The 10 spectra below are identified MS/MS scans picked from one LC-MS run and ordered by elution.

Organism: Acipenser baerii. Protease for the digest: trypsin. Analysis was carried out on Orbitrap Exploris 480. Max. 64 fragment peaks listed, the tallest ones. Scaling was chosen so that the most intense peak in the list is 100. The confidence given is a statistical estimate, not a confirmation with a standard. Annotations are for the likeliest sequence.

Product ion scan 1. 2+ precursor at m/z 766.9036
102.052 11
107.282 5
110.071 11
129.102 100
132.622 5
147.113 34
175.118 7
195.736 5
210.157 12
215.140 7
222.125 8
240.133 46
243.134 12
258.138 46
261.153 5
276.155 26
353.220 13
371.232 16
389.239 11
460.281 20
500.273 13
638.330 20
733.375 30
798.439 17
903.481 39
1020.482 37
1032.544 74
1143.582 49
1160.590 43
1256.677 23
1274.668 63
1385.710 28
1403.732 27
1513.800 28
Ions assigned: 147.11 -> y1 +K, 276.16 -> y2 +E, 389.24 -> y3 +L, 460.28 -> y4 +A, 733.38 -> y7 +SGE, 903.48 -> y9 +GL, 1160.59 -> y12 +EGA, 371.23 -> b3 +KEL, 500.27 -> b4 +E, 798.44 -> b8, 129.10 -> y1-H2O, 240.13 -> b2-H2O, 353.22 -> b3-H2O
Assignment: KELEGAGLSGEALEK selected as M+2 [0.99]
Cleavages seen: 8 of 14
Order taken from the database: K1-L3, G5-A6, G7-L8, S9-E11

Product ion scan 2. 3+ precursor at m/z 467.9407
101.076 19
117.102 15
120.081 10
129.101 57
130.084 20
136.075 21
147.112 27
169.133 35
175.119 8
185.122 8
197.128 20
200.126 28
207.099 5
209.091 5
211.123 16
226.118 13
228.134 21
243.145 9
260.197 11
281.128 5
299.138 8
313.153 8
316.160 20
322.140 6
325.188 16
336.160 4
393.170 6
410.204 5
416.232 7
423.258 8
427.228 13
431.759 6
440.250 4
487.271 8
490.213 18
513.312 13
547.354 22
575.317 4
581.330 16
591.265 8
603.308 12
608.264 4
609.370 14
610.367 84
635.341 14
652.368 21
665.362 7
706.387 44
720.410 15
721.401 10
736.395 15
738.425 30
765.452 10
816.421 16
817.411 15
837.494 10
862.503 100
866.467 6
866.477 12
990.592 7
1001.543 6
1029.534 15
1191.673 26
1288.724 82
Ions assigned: 147.11 -> y1 +K, 260.20 -> y2 +I, 423.26 -> y3 +Y, 581.33 -> y5 +SA, 652.37 -> y6 +A, 765.45 -> y7 +L, 862.50 -> y8 +P, 431.76 -> y8²⁺, 990.59 -> y9 +K, 1191.67 -> y11 +SN, 1288.72 -> y12 +P, 129.10 -> y1-H2O, 130.08 -> y1-NH3, 635.34 -> y6-NH3, 322.14 -> internal SAY, 427.23 -> internal PSNK, 440.25 -> internal PLASA, 136.08 -> imm Y
Assignment: IPSNKPLASAYIK [0.99]
Mass error: -1.8 ppm
Cleavages seen: 10 of 12
Order taken from the database: S3-N4, S9-A10

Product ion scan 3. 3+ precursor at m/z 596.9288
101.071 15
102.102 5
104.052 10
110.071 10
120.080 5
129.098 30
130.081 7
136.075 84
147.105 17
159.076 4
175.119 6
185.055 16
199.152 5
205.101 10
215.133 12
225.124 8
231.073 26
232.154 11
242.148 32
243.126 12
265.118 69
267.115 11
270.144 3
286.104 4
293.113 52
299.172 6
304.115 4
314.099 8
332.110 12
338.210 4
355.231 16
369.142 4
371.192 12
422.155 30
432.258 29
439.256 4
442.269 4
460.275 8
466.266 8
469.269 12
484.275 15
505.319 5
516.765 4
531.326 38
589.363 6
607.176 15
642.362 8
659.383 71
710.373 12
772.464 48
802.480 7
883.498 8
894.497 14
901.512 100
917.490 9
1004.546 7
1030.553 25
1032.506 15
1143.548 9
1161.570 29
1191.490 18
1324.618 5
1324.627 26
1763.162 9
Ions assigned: 460.28 -> y4, 802.48 -> y7 +DVK, 917.49 -> y8 +D, 1032.51 -> y9 +D, 516.77 -> y9²⁺, 1161.57 -> y10 +E, 1324.63 -> y11 +Y, 332.11 -> b3 +DDT, 442.27 -> y4-H2O, 1143.55 -> y10-H2O, 314.10 -> b3-H2O, 304.12 -> a3, 104.05 -> imm M, 136.08 -> imm Y
Assignment: DDTMYEDDDVKEALK selected as M+2 [0.95]
Cleavages seen: 7 of 14
Order taken from the database: D1-T3, D9-K11, E12-K15

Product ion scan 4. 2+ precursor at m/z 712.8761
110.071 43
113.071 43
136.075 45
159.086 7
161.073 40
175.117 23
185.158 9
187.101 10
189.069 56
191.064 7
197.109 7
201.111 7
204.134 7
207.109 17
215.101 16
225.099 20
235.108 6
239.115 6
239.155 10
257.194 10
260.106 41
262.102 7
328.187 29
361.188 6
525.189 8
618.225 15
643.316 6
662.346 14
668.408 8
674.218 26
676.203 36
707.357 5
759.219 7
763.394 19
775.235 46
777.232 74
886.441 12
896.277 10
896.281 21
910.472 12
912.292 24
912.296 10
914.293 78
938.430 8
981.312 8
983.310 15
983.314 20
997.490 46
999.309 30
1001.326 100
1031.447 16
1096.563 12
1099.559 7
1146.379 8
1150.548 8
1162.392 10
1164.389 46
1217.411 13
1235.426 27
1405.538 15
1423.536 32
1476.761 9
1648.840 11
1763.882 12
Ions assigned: 204.13 -> y2 +GK, 662.35 -> y7, 763.39 -> y8 +T, 997.49 -> y10 +SF, 1096.56 -> y11 +V, 215.10 -> b2 +VD, 328.19 -> b3 +L
Assignment: VDLVSFTGSTNVGK selected as M+1 [0.90]
Cleavages seen: 6 of 13
Order taken from the database: V1-D2, S5-F6, G8-V12, G13-K14

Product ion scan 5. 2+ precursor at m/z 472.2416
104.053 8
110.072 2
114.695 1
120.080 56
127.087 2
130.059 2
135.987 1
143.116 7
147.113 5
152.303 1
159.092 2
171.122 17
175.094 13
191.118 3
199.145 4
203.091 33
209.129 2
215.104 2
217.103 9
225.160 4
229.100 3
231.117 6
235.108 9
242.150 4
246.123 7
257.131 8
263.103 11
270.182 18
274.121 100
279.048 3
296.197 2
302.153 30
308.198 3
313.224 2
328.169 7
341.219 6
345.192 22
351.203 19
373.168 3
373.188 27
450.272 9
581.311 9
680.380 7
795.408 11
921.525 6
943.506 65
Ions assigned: 147.11 -> y1 +K, 351.20 -> y3 +FG, 450.27 -> y4 +V, 581.31 -> y5 +M, 680.38 -> y6 +V, 795.41 -> y7 +D, 263.10 -> b2 +FD, 235.11 -> a2, 104.05 -> imm M, 120.08 -> imm F
Assignment: FDVMVFGK selected as M+1 [0.99]
Cleavages seen: 6 of 7
Order taken from the database: F6-G7

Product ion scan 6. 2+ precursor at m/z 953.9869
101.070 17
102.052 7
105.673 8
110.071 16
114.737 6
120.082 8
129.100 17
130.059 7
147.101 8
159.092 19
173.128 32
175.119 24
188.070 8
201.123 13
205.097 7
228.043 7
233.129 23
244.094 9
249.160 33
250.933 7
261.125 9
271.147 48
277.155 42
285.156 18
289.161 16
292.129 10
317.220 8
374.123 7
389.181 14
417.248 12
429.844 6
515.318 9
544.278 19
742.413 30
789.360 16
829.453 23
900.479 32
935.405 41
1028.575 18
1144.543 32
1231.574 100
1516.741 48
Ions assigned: 175.12 -> y1 +R, 417.25 -> y3 +LE, 742.41 -> y6 +PVE, 829.45 -> y7 +S, 900.48 -> y8 +A, 1144.54 -> y10 +ED, 1231.57 -> y11 +S, 277.16 -> b2 +LY, 544.28 -> b5-NH3, 249.16 -> a2, 173.13 -> internal LS-CO, 201.12 -> internal LS, 285.16 -> internal IGN
Assignment: LYIGNLSEDASPVELER selected as M+2 [0.99]
Cleavages seen: 8 of 16
Order taken from the database: L1-Y2, I3-L6, E8-D9, P12-E14, L15-E16

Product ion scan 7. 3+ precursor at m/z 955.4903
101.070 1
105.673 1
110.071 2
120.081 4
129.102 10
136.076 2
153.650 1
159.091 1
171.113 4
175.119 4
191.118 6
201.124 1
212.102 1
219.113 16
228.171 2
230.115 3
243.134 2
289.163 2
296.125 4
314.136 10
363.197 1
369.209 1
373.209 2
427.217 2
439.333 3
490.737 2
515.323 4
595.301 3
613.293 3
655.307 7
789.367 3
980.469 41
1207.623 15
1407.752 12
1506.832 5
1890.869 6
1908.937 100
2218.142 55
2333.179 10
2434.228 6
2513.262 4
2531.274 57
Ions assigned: 175.12 -> y1 +R, 363.20 -> y3 +TS, 655.31 -> y5 +YE, 980.47 -> y8 +PID, 490.74 -> y8²⁺, 1207.62 -> y10 +VK, 1407.75 -> y12 +TV, 1506.83 -> y13 +V, 2218.14 -> y20, 2333.18 -> y21 +D, 2434.23 -> y22 +T, 2531.27 -> y23 +P, 219.11 -> b2 +FA, 2513.26 -> y23-H2O, 191.12 -> a2, 171.11 -> internal GL, 201.12 -> internal VT, 212.10 -> internal PN, 228.17 -> internal VK, 296.13 -> internal PTD-H2O, 314.14 -> internal PTD, 427.22 -> internal IPTD, 120.08 -> imm F, 136.08 -> imm Y
Assignment: FAIPTDPNSNEGLVTVVKPIDYETSR selected as M+2 [0.90]
Cleavages seen: 12 of 25
Order taken from the database: F1-A2, P7-L13, T15-V16, V17-K18, P19-D21, Y22-E23, T24-S25

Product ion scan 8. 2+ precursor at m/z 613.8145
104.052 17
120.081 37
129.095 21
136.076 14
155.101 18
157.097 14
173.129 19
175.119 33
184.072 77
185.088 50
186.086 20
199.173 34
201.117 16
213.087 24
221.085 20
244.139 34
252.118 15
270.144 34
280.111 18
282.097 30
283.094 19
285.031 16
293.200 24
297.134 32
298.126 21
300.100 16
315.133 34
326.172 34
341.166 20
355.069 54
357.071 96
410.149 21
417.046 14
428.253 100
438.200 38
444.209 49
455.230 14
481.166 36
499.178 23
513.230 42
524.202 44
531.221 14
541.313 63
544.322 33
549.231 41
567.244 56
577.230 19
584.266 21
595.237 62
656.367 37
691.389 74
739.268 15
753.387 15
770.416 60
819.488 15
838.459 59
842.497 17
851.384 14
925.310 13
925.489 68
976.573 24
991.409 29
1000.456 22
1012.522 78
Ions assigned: 175.12 -> y1 +R, 544.32 -> y4 +QQL, 691.39 -> y5 +F, 838.46 -> y6 +F, 925.49 -> y7 +S, 1012.52 -> y8 +S, 213.09 -> b2 +DP, 120.08 -> imm F
Assignment: DPSSFFQQLR selected as M+2 [0.90]
Cleavages seen: 6 of 9
Order taken from the database: D1-P2, Q7-L9

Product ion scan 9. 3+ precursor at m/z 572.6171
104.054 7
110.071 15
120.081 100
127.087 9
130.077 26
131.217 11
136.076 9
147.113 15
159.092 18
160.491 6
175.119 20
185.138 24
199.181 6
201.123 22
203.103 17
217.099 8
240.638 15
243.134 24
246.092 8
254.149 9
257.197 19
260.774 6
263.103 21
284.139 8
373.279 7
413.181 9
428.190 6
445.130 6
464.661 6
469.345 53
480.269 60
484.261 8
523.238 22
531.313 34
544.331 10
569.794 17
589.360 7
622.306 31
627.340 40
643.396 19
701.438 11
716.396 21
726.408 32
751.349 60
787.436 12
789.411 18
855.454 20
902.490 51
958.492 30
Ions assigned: 175.12 -> y1 +R, 480.27 -> y4 +PAH, 240.64 -> y4²⁺, 627.34 -> y5 +F, 726.41 -> y6 +V, 855.45 -> y7 +E, 569.79 -> y9²⁺ +PW, 263.10 -> b2 +FD, 413.18 -> internal PWE, 110.07 -> imm H, 120.08 -> imm F, 159.09 -> imm W
Assignment: FDLNSPWEVFPAHR selected as M+1 [0.99]
Cleavages seen: 7 of 13
Order taken from the database: F1-D2, L3-S5, P6-W7, P11-H13

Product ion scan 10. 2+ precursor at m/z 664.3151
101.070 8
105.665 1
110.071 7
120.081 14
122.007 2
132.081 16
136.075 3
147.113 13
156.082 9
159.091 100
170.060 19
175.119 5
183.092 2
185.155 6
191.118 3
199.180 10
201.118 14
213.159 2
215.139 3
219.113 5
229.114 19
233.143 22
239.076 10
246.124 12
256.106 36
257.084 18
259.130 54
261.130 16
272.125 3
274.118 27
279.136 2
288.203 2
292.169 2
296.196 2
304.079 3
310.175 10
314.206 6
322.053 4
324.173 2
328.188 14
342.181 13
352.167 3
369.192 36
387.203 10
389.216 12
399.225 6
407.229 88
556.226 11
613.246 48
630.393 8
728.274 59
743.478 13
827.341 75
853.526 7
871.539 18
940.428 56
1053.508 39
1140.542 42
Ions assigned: 147.11 -> y1 +K, 310.18 -> y2 +Y, 407.23 -> y3 +P, 556.23 -> y4 +C[Methylthio], 613.25 -> y5 +G, 728.27 -> y6 +D, 827.34 -> y7 +V, 940.43 -> y8 +L, 1053.51 -> y9 +L, 1140.54 -> y10 +S, 274.12 -> b2 +WS, 387.20 -> b3 +L, 389.22 -> y3-H2O, 256.11 -> b2-H2O, 369.19 -> b3-H2O, 246.12 -> a2, 213.16 -> internal LV, 272.13 -> internal VDG, 296.20 -> internal SLL-H2O, 304.08 -> internal GC[Methylthio]P, 314.21 -> internal SLL, 322.05 -> internal DGC[Methylthio], 328.19 -> internal LVD, 136.08 -> imm Y, 159.09 -> imm W
Assignment: WSLLVDGC[Methylthio]PYK selected as M+1 [0.99]
Cleavages seen: 10 of 10
Order taken from the database: none